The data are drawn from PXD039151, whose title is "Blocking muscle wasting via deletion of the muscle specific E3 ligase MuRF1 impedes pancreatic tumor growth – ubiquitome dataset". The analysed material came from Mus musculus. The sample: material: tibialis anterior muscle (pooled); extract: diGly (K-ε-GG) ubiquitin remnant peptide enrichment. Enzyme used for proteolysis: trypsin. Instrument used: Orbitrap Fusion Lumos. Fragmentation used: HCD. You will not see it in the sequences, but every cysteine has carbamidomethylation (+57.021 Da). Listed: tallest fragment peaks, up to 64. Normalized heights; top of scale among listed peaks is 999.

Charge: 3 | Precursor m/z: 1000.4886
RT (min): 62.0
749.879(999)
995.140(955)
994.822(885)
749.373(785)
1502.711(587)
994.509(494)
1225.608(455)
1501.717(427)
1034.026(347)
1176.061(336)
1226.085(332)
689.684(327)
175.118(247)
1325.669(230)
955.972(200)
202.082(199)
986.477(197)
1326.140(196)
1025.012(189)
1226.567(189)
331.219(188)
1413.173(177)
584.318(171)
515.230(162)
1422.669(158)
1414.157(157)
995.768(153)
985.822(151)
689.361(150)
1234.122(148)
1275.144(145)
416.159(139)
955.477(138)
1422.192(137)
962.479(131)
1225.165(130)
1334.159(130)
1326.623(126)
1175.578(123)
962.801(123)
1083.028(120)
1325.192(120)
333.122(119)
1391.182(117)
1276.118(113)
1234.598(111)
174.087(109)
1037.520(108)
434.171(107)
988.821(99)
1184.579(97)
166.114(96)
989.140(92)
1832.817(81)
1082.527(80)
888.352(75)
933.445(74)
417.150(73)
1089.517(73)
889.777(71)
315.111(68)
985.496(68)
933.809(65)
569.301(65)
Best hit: no peptide assigned